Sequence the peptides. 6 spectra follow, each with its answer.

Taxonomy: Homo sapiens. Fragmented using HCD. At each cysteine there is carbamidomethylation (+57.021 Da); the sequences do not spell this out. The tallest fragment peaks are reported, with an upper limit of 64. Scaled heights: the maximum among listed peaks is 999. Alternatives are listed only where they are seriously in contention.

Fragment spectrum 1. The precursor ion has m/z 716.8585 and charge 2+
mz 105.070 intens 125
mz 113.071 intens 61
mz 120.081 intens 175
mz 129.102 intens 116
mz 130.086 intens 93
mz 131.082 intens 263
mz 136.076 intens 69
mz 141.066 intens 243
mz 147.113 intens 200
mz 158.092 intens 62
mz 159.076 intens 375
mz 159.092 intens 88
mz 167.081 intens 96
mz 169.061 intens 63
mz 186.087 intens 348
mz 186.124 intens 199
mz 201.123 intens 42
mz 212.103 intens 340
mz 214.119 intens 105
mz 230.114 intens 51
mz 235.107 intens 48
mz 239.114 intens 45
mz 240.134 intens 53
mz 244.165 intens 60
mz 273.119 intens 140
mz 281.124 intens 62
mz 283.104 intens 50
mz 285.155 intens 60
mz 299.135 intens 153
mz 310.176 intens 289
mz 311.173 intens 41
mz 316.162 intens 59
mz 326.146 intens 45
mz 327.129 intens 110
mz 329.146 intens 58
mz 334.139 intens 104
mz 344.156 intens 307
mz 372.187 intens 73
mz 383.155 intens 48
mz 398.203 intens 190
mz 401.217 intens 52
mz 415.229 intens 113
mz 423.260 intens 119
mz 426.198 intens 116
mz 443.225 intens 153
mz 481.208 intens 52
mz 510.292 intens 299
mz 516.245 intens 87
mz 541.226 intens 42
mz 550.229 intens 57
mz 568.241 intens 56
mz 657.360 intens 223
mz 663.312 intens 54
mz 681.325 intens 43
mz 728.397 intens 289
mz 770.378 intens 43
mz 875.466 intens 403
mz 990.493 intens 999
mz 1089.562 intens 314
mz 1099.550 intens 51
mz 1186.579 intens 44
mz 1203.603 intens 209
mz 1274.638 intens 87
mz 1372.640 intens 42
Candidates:
- ASANVDFAFSLYK (prob. 99%)
Measured neutral mass: 1431.702 Da; Order not shown by the fragments: A1-S2
Peak labels:
mz 105.070 intens 125 ?
mz 113.071 intens 61 ?
mz 120.081 intens 175 immonium F
mz 129.102 intens 116 y1-H2O
mz 130.086 intens 93 y1-NH3
mz 131.082 intens 263 a2
mz 136.076 intens 69 immonium Y
mz 141.066 intens 243 b2-H2O
mz 147.113 intens 200 y1
mz 158.092 intens 62 internal AN-CO
mz 159.076 intens 375 b2
mz 159.092 intens 88 ?
mz 167.081 intens 96 ?
mz 169.061 intens 63 ?
mz 186.087 intens 348 internal AN
mz 186.124 intens 199 internal NV-CO
mz 201.123 intens 42 internal SL
mz 212.103 intens 340 b3-H2O
mz 214.119 intens 105 internal NV
mz 230.114 intens 51 b3
mz 235.107 intens 48 internal FS
mz 239.114 intens 45 ?
mz 240.134 intens 53 ?
mz 244.165 intens 60 ?
mz 273.119 intens 140 internal SAN
mz 281.124 intens 62 ?
mz 283.104 intens 50 ?
mz 285.155 intens 60 internal ANV
mz 299.135 intens 153 ?
mz 310.176 intens 289 y2
mz 311.173 intens 41 ?
mz 316.162 intens 59 a4
mz 326.146 intens 45 b4-H2O
mz 327.129 intens 110 b4-NH3
mz 329.146 intens 58 internal NVD
mz 334.139 intens 104 internal DFA
mz 344.156 intens 307 b4
mz 372.187 intens 73 internal SANV
mz 383.155 intens 48 ?
mz 398.203 intens 190 ?
mz 401.217 intens 52 ?
mz 415.229 intens 113 a5
mz 423.260 intens 119 y3
mz 426.198 intens 116 b5-NH3
mz 443.225 intens 153 b5
mz 481.208 intens 52 internal DFAF
mz 510.292 intens 299 y4
mz 516.245 intens 87 ?
mz 541.226 intens 42 b6-NH3
mz 550.229 intens 57 ?
mz 568.241 intens 56 ?
mz 657.360 intens 223 y5
mz 663.312 intens 54 ?
mz 681.325 intens 43 ?
mz 728.397 intens 289 y6
mz 770.378 intens 43 ?
mz 875.466 intens 403 y7
mz 990.493 intens 999 y8
mz 1089.562 intens 314 y9
mz 1099.550 intens 51 ?
mz 1186.579 intens 44 y10-NH3
mz 1203.603 intens 209 y10
mz 1274.638 intens 87 y11
mz 1372.640 intens 42 ?

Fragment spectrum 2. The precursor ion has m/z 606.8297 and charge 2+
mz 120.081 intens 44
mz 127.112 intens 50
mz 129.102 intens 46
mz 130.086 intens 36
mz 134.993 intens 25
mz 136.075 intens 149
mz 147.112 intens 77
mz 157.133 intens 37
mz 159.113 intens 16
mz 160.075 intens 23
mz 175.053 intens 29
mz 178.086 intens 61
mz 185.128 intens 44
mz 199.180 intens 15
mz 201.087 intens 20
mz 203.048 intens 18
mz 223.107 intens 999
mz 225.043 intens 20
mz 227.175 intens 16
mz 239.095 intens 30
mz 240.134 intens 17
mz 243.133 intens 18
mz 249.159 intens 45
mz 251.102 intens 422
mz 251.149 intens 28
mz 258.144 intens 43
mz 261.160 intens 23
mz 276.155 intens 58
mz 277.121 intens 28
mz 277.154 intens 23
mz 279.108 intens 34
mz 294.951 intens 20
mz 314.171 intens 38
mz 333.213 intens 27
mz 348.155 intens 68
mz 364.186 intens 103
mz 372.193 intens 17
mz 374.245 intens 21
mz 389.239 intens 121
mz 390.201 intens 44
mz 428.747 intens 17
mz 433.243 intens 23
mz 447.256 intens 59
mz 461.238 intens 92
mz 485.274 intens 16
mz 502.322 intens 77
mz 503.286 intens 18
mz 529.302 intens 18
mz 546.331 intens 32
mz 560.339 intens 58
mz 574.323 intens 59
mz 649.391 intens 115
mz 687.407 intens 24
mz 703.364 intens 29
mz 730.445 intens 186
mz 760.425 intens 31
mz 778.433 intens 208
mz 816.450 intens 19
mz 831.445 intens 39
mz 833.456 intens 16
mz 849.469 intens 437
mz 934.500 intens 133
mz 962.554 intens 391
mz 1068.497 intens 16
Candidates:
- SYLAEFLLEK (prob. 99%)
Measured neutral mass: 1211.645 Da; Order not shown by the fragments: S1-Y2
Peak labels:
mz 120.081 intens 44 immonium F
mz 127.112 intens 50 ?
mz 129.102 intens 46 y1-H2O
mz 130.086 intens 36 y1-NH3
mz 134.993 intens 25 ?
mz 136.075 intens 149 immonium Y
mz 147.112 intens 77 y1
mz 157.133 intens 37 internal LA-CO
mz 159.113 intens 16 ?
mz 160.075 intens 23 ?
mz 175.053 intens 29 ?
mz 178.086 intens 61 ?
mz 185.128 intens 44 internal LA
mz 199.180 intens 15 internal LL-CO
mz 201.087 intens 20 internal AE
mz 203.048 intens 18 ?
mz 223.107 intens 999 a2
mz 225.043 intens 20 ?
mz 227.175 intens 16 internal LL
mz 239.095 intens 30 ?
mz 240.134 intens 17 ?
mz 243.133 intens 18 internal LE
mz 249.159 intens 45 internal YL-CO
mz 251.102 intens 422 b2
mz 251.149 intens 28 ?
mz 258.144 intens 43 y2-H2O
mz 261.160 intens 23 internal FL
mz 276.155 intens 58 y2
mz 277.121 intens 28 ?
mz 277.154 intens 23 internal YL
mz 279.108 intens 34 ?
mz 294.951 intens 20 ?
mz 314.171 intens 38 internal LAE
mz 333.213 intens 27 ?
mz 348.155 intens 68 internal AEF
mz 364.186 intens 103 b3
mz 372.193 intens 17 internal EFL-H2O
mz 374.245 intens 21 internal FLL
mz 389.239 intens 121 y3
mz 390.201 intens 44 internal EFL
mz 428.747 intens 17 ?
mz 433.243 intens 23 ?
mz 447.256 intens 59 ?
mz 461.238 intens 92 internal LAEF
mz 485.274 intens 16 ?
mz 502.322 intens 77 y4
mz 503.286 intens 18 internal EFLL
mz 529.302 intens 18 ?
mz 546.331 intens 32 ?
mz 560.339 intens 58 ?
mz 574.323 intens 59 ?
mz 649.391 intens 115 y5
mz 687.407 intens 24 ?
mz 703.364 intens 29 ?
mz 730.445 intens 186 ?
mz 760.425 intens 31 y6-H2O
mz 778.433 intens 208 y6
mz 816.450 intens 19 ?
mz 831.445 intens 39 ?
mz 833.456 intens 16 ?
mz 849.469 intens 437 y7
mz 934.500 intens 133 ?
mz 962.554 intens 391 y8
mz 1068.497 intens 16 ?

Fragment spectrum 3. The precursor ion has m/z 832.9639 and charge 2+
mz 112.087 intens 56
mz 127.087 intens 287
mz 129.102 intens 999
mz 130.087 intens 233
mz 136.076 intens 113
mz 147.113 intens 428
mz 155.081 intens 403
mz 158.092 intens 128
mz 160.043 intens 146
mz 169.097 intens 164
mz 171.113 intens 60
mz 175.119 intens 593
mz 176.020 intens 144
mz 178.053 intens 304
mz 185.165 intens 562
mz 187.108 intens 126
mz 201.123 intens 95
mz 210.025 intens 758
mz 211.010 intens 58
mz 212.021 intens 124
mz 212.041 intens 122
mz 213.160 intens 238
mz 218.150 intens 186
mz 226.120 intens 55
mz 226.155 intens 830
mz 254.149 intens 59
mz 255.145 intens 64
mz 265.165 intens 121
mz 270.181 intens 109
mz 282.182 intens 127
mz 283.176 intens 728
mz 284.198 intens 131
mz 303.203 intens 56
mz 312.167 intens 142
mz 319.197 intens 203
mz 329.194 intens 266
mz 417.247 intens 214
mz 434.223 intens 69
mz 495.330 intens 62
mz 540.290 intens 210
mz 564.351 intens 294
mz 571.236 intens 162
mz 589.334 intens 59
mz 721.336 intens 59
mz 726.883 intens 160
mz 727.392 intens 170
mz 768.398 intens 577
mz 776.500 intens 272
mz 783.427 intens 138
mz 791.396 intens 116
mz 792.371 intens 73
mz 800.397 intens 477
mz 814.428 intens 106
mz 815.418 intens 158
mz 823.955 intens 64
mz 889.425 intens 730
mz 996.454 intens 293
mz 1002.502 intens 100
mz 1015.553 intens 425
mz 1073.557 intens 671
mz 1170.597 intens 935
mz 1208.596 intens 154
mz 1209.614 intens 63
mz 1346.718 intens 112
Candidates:
- VLGPKPALPAGTEDTAK (prob. 99%)
Measured neutral mass: 1663.913 Da; Order not shown by the fragments: P4-K5, G11-E13
Peak labels:
mz 112.087 intens 56 ?
mz 127.087 intens 287 ?
mz 129.102 intens 999 y1-H2O
mz 130.087 intens 233 y1-NH3
mz 136.076 intens 113 ?
mz 147.113 intens 428 y1
mz 155.081 intens 403 ?
mz 158.092 intens 128 ?
mz 160.043 intens 146 ?
mz 169.097 intens 164 ?
mz 171.113 intens 60 ?
mz 175.119 intens 593 ?
mz 176.020 intens 144 ?
mz 178.053 intens 304 ?
mz 185.165 intens 562 a2
mz 187.108 intens 126 ?
mz 201.123 intens 95 y2-NH3
mz 210.025 intens 758 ?
mz 211.010 intens 58 ?
mz 212.021 intens 124 ?
mz 212.041 intens 122 ?
mz 213.160 intens 238 b2
mz 218.150 intens 186 y2
mz 226.120 intens 55 internal PAG
mz 226.155 intens 830 ?
mz 254.149 intens 59 ?
mz 255.145 intens 64 ?
mz 265.165 intens 121 ?
mz 270.181 intens 109 b3
mz 282.182 intens 127 internal PAL
mz 283.176 intens 728 internal GPK
mz 284.198 intens 131 ?
mz 303.203 intens 56 ?
mz 312.167 intens 142 ?
mz 319.197 intens 203 y3
mz 329.194 intens 266 ?
mz 417.247 intens 214 ?
mz 434.223 intens 69 y4
mz 495.330 intens 62 b5
mz 540.290 intens 210 ?
mz 564.351 intens 294 ?
mz 571.236 intens 162 internal PAGTED
mz 589.334 intens 59 ?
mz 721.336 intens 59 y7
mz 726.883 intens 160 y15++
mz 727.392 intens 170 y15++ isotope
mz 768.398 intens 577 ?
mz 776.500 intens 272 b8
mz 783.427 intens 138 y16++
mz 791.396 intens 116 ?
mz 792.371 intens 73 y8
mz 800.397 intens 477 ?
mz 814.428 intens 106 ?
mz 815.418 intens 158 ?
mz 823.955 intens 64 precursor-H2O++
mz 889.425 intens 730 y9
mz 996.454 intens 293 ?
mz 1002.502 intens 100 y10
mz 1015.553 intens 425 ?
mz 1073.557 intens 671 y11
mz 1170.597 intens 935 y12
mz 1208.596 intens 154 ?
mz 1209.614 intens 63 ?
mz 1346.718 intens 112 b14

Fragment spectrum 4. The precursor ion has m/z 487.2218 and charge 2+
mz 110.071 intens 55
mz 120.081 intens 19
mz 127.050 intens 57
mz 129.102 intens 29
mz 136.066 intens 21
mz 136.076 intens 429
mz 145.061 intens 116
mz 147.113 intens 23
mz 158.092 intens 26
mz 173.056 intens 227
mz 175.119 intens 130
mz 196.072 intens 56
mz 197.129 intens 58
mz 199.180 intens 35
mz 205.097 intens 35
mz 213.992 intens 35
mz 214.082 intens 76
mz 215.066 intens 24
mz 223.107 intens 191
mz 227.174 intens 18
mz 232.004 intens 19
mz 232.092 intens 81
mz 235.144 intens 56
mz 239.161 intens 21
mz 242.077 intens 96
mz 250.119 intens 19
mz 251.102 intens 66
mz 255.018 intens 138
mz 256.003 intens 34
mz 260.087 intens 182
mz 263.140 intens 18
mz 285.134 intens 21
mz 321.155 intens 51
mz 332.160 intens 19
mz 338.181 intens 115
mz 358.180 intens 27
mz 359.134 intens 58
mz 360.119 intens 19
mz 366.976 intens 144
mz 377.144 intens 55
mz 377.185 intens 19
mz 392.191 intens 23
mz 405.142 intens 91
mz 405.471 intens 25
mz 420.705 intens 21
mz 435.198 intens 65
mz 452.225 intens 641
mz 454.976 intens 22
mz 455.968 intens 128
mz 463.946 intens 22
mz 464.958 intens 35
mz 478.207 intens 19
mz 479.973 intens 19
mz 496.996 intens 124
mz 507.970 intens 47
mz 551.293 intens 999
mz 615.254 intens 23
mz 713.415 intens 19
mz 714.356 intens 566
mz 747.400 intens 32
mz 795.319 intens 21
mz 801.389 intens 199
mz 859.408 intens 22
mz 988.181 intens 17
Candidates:
- DGSYVNYR (prob. 99%)
Measured neutral mass: 972.429 Da; Order not shown by the fragments: D1-G2
Peak labels:
mz 110.071 intens 55 ?
mz 120.081 intens 19 ?
mz 127.050 intens 57 ?
mz 129.102 intens 29 ?
mz 136.066 intens 21 ?
mz 136.076 intens 429 immonium Y
mz 145.061 intens 116 a2
mz 147.113 intens 23 ?
mz 158.092 intens 26 y1-NH3
mz 173.056 intens 227 b2
mz 175.119 intens 130 y1
mz 196.072 intens 56 ?
mz 197.129 intens 58 ?
mz 199.180 intens 35 ?
mz 205.097 intens 35 ?
mz 213.992 intens 35 ?
mz 214.082 intens 76 ?
mz 215.066 intens 24 ?
mz 223.107 intens 191 internal SY-CO
mz 227.174 intens 18 ?
mz 232.004 intens 19 ?
mz 232.092 intens 81 a3
mz 235.144 intens 56 internal YV-CO
mz 239.161 intens 21 ?
mz 242.077 intens 96 b3-H2O
mz 250.119 intens 19 ?
mz 251.102 intens 66 internal SY
mz 255.018 intens 138 ?
mz 256.003 intens 34 ?
mz 260.087 intens 182 b3
mz 263.140 intens 18 internal YV
mz 285.134 intens 21 ?
mz 321.155 intens 51 y2-NH3
mz 332.160 intens 19 ?
mz 338.181 intens 115 y2
mz 358.180 intens 27 ?
mz 359.134 intens 58 ?
mz 360.119 intens 19 ?
mz 366.976 intens 144 ?
mz 377.144 intens 55 ?
mz 377.185 intens 19 ?
mz 392.191 intens 23 y6-H2O++
mz 405.142 intens 91 b4-H2O
mz 405.471 intens 25 ?
mz 420.705 intens 21 y7-H2O++
mz 435.198 intens 65 y3-NH3
mz 452.225 intens 641 y3
mz 454.976 intens 22 ?
mz 455.968 intens 128 ?
mz 463.946 intens 22 ?
mz 464.958 intens 35 ?
mz 478.207 intens 19 ?
mz 479.973 intens 19 ?
mz 496.996 intens 124 ?
mz 507.970 intens 47 ?
mz 551.293 intens 999 y4
mz 615.254 intens 23 ?
mz 713.415 intens 19 ?
mz 714.356 intens 566 y5
mz 747.400 intens 32 ?
mz 795.319 intens 21 ?
mz 801.389 intens 199 y6
mz 859.408 intens 22 ?
mz 988.181 intens 17 ?

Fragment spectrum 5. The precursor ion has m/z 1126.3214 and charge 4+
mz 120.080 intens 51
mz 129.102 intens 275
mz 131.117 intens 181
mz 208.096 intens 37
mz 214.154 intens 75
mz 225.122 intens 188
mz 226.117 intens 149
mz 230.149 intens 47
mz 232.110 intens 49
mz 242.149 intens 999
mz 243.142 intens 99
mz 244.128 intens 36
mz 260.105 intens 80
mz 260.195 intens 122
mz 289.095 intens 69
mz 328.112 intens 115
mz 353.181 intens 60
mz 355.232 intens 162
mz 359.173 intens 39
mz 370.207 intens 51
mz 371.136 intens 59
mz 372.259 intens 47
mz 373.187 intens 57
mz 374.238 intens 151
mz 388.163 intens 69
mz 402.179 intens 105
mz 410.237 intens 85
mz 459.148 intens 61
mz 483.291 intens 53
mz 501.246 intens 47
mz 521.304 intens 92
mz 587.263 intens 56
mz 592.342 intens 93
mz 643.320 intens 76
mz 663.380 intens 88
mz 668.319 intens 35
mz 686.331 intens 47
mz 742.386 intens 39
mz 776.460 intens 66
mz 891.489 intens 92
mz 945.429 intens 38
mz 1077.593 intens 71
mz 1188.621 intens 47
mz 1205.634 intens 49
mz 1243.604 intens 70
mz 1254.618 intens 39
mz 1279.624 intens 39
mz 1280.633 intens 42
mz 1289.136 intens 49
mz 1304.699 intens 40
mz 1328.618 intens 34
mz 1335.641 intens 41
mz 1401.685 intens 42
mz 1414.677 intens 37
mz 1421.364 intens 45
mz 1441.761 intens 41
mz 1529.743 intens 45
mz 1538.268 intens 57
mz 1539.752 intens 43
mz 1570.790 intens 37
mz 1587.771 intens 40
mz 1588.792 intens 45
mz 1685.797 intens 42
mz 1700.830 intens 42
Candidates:
- LQIQCVVEDDKVGTDLLEEEITKFEEHVQSVDIAAFNKI (prob. 90%)
Measured neutral mass: 4501.256 Da; Order not shown by the fragments: L1-Q2, V7-V12, G13-E26, S30-V31, K38-I39
Peak labels:
mz 120.080 intens 51 immonium F
mz 129.102 intens 275 ?
mz 131.117 intens 181 ?
mz 208.096 intens 37 ?
mz 214.154 intens 75 a2
mz 225.122 intens 188 b2-NH3
mz 226.117 intens 149 ?
mz 230.149 intens 47 internal TK
mz 232.110 intens 49 internal CV-CO
mz 242.149 intens 999 b2
mz 243.142 intens 99 internal NK
mz 244.128 intens 36 internal DK
mz 260.105 intens 80 internal CV
mz 260.195 intens 122 y2
mz 289.095 intens 69 internal QC
mz 328.112 intens 115 ?
mz 353.181 intens 60 ?
mz 355.232 intens 162 b3
mz 359.173 intens 39 internal CVV
mz 370.207 intens 51 internal QIQ
mz 371.136 intens 59 ?
mz 372.259 intens 47 ?
mz 373.187 intens 57 ?
mz 374.238 intens 151 y3
mz 388.163 intens 69 internal QCV
mz 402.179 intens 105 internal IQC
mz 410.237 intens 85 ?
mz 459.148 intens 61 ?
mz 483.291 intens 53 b4
mz 501.246 intens 47 internal IQCV
mz 521.304 intens 92 y4
mz 587.263 intens 56 ?
mz 592.342 intens 93 y5
mz 643.320 intens 76 b5
mz 663.380 intens 88 y6
mz 668.319 intens 35 ?
mz 686.331 intens 47 ?
mz 742.386 intens 39 b6
mz 776.460 intens 66 y7
mz 891.489 intens 92 y8
mz 945.429 intens 38 ?
mz 1077.593 intens 71 y10
mz 1188.621 intens 47 y11-NH3
mz 1205.634 intens 49 y11
mz 1243.604 intens 70 ?
mz 1254.618 intens 39 ?
mz 1279.624 intens 39 y22-H2O++
mz 1280.633 intens 42 b33+++
mz 1289.136 intens 49 ?
mz 1304.699 intens 40 y12
mz 1328.618 intens 34 ?
mz 1335.641 intens 41 ?
mz 1401.685 intens 42 ?
mz 1414.677 intens 37 ?
mz 1421.364 intens 45 ?
mz 1441.761 intens 41 y13
mz 1529.743 intens 45 y27-NH3++
mz 1538.268 intens 57 y27++
mz 1539.752 intens 43 ?
mz 1570.790 intens 37 ?
mz 1587.771 intens 40 ?
mz 1588.792 intens 45 ?
mz 1685.797 intens 42 ?
mz 1700.830 intens 42 ?

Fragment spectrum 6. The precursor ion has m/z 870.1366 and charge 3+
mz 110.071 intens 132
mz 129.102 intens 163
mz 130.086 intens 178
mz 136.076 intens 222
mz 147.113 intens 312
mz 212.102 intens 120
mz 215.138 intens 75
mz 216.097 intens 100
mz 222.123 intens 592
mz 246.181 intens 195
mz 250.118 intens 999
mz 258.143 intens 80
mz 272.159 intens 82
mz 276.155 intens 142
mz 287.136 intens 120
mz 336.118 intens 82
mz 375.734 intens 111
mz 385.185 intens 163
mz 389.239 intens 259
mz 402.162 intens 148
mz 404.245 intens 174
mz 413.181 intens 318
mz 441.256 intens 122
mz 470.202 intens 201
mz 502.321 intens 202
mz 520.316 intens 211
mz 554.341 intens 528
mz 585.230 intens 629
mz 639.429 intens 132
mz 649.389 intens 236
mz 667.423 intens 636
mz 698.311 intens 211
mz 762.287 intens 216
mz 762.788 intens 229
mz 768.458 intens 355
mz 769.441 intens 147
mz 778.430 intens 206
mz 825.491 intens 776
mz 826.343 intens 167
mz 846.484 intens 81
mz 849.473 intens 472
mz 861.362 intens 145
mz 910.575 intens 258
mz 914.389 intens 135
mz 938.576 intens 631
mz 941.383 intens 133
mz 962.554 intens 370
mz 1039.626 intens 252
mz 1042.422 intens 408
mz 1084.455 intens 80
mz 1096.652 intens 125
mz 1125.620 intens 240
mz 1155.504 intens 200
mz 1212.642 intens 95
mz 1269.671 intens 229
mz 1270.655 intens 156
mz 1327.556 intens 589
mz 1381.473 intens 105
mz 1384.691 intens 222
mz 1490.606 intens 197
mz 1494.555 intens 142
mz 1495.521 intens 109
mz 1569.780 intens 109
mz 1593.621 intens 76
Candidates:
- RNVALITGITGQDGSYLAEFLLEK (prob. 99%)
Measured neutral mass: 2607.388 Da; Order not shown by the fragments: R1-A4, T7-G8
Peak labels:
mz 110.071 intens 132 ?
mz 129.102 intens 163 y1-H2O
mz 130.086 intens 178 y1-NH3
mz 136.076 intens 222 immonium Y
mz 147.113 intens 312 y1
mz 212.102 intens 120 ?
mz 215.138 intens 75 internal IT
mz 216.097 intens 100 ?
mz 222.123 intens 592 ?
mz 246.181 intens 195 ?
mz 250.118 intens 999 ?
mz 258.143 intens 80 y2-H2O
mz 272.159 intens 82 internal ITG
mz 276.155 intens 142 y2
mz 287.136 intens 120 internal TGQ
mz 336.118 intens 82 ?
mz 375.734 intens 111 b7-H2O++
mz 385.185 intens 163 ?
mz 389.239 intens 259 y3
mz 402.162 intens 148 internal TGQD
mz 404.245 intens 174 b8-H2O++
mz 413.181 intens 318 ?
mz 441.256 intens 122 b4
mz 470.202 intens 201 ?
mz 502.321 intens 202 y4
mz 520.316 intens 211 b10++
mz 554.341 intens 528 b5
mz 585.230 intens 629 ?
mz 639.429 intens 132 a6
mz 649.389 intens 236 y5
mz 667.423 intens 636 b6
mz 698.311 intens 211 ?
mz 762.287 intens 216 ?
mz 762.788 intens 229 ?
mz 768.458 intens 355 ?
mz 769.441 intens 147 ?
mz 778.430 intens 206 y6
mz 825.491 intens 776 b8
mz 826.343 intens 167 ?
mz 846.484 intens 81 ?
mz 849.473 intens 472 y7
mz 861.362 intens 145 ?
mz 910.575 intens 258 a9
mz 914.389 intens 135 ?
mz 938.576 intens 631 b9
mz 941.383 intens 133 ?
mz 962.554 intens 370 y8
mz 1039.626 intens 252 b10
mz 1042.422 intens 408 ?
mz 1084.455 intens 80 ?
mz 1096.652 intens 125 b11
mz 1125.620 intens 240 y9
mz 1155.504 intens 200 ?
mz 1212.642 intens 95 y10
mz 1269.671 intens 229 y11
mz 1270.655 intens 156 ?
mz 1327.556 intens 589 ?
mz 1381.473 intens 105 ?
mz 1384.691 intens 222 y12
mz 1490.606 intens 197 ?
mz 1494.555 intens 142 ?
mz 1495.521 intens 109 ?
mz 1569.780 intens 109 y14
mz 1593.621 intens 76 ?